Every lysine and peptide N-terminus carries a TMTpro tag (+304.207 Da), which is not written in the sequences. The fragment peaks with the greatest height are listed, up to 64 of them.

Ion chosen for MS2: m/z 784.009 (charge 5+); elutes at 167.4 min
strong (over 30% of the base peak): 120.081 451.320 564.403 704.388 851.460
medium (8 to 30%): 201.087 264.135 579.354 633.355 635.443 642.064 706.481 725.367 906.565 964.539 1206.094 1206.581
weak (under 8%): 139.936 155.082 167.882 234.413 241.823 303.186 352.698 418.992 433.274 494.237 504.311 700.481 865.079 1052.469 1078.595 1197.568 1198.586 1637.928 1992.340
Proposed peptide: QAEAFLNNQEYVLAHTEM(+15.99)PTTLEGAEAAIK selected as M+2
Chance of being right: 0.85
PTMs: oxidation on M18
Elemental formula: C160[13C]14H275N39[15N]4O56S
Precursor neutral mass: 3915.009 Da (M+2 peak)
Residues whose order the peaks leave open: N8-G24, A25-E26
Annotated peaks: 120.081 [F immonium], 201.087 [internal AE], 433.274 [b(1)+], 451.320 [y(1)+], 504.311 [b(2)+], 564.403 [y(2)+], 633.355 [b(3)+], 635.443 [y(3)+], 704.388 [b(4)+], 706.481 [y(4)+], 851.460 [b(5)+], 906.565 [y(6)+], 964.539 [b(6)+], 1078.595 [b(7)+]

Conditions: The sample under study is from Homo sapiens. Sample conditions: run type: fraction series; extract: Fe-NTA phosphopeptide enrichment; fraction: 1. The peptides come from proteins digested with trypsin. Fragmentation by HCD; spectra measured on Orbitrap Ascend.